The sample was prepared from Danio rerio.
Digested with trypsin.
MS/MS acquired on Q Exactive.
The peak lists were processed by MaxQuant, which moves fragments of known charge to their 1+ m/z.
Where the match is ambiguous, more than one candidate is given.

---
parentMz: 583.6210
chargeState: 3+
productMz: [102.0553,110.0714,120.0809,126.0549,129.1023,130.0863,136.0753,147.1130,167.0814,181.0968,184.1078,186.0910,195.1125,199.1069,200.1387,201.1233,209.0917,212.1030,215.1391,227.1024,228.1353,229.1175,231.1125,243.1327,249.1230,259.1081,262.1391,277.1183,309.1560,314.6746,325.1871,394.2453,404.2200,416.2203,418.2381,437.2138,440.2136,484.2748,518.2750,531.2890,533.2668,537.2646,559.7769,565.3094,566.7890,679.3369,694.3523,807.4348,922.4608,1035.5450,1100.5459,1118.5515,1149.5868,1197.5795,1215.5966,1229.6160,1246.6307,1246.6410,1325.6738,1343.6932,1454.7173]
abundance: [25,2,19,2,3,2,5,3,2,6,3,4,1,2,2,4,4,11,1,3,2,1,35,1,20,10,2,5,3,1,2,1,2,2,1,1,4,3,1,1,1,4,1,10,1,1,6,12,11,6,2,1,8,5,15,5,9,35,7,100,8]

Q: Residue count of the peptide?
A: Peptide length = 14 residues.

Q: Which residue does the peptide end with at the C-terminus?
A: K, that is, lysine.

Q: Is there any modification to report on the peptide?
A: None.

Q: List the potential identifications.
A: EFEPPNLDLEFRDK
Posterior probability: 99%
Also possible: none

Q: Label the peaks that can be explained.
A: {"y1+": 147.1130, "y2+": 262.1391, "y3+": 418.2381, "y4+": 565.3094, "y5+": 694.3523, "y6+": 807.4348, "y6++": 404.2200, "y7+": 922.4608, "y8+": 1035.5450, "y8++": 518.2750, "y9+": 1149.5868, "y10+": 1246.6410, "y11+": 1343.6932, "b2+": 277.1183, "y1-H2O+": 129.1023, "y1-NH3+": 130.0863, "y9-NH3++": 566.7890, "y10-NH3+": 1229.6160, "y11-H2O+": 1325.6738, "y12-H2O+": 1454.7173, "b2-H2O+": 259.1081, "a1+": 102.0553, "a2+": 249.1230, "internal-PN-CO": 184.1078, "internal-PP": 195.1125, "internal-EP-CO": 199.1069, "internal-NL-CO": 200.1387, "internal-LD-CO": 201.1233, "internal-EP-H2O": 209.0917, "internal-PN": 212.1030, "internal-LE-CO": 215.1391, "internal-EP": 227.1024, "internal-NL": 228.1353, "internal-LD": 229.1175, "internal-LE": 243.1327, "internal-PPN": 309.1560, "internal-PNL": 325.1871, "internal-PNLD": 440.2136, "internal-PPNLD": 537.2646, "F immonium": 120.0809}

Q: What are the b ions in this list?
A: b2.